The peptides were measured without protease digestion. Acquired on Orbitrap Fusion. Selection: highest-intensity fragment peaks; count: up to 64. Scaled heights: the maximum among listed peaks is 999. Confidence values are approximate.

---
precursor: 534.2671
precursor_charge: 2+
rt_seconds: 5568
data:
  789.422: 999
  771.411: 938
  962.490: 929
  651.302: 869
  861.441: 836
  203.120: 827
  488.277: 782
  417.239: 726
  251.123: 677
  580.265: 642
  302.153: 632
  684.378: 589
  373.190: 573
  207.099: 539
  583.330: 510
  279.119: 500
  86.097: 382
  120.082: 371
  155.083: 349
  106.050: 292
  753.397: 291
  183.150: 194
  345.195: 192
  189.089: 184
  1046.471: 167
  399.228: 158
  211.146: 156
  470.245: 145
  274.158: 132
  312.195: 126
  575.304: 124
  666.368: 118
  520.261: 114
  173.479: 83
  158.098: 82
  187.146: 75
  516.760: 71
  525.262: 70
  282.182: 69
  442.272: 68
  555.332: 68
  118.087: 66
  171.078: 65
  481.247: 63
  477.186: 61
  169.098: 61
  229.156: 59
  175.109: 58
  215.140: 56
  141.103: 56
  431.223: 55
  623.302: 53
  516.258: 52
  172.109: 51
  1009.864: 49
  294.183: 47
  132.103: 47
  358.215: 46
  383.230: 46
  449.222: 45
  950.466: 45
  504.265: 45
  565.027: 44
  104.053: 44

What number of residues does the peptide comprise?
The peptide is 10 residues long.

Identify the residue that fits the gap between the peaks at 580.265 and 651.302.
Delta = 71.037; match: alanine (A) (residue mass 71.037).

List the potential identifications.
FMPGFAPLTS
Conf.: near certain

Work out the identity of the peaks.
mz,ion
86.10,immonium L/I
104.05,immonium M
106.05,y1
120.08,immonium F
141.10,internal AP-CO
155.08,internal PG
169.10,internal AP
183.15,internal PL-CO
187.15,internal LT-CO
189.09,y2-H2O
207.10,y2
211.15,internal PL
215.14,internal LT
251.12,a2
279.12,b2
282.18,internal APL
294.18,internal PLT-H2O
302.15,internal PGF
312.20,internal PLT
373.19,internal PGFA
383.23,internal APLT
399.23,y4-H2O
417.24,y4
470.25,internal PGFAP
488.28,y5
525.26,p-H2O++
580.27,b5
583.33,internal PGFAPL
651.30,b6
771.41,y8-H2O
789.42,y8
861.44,b8
962.49,b9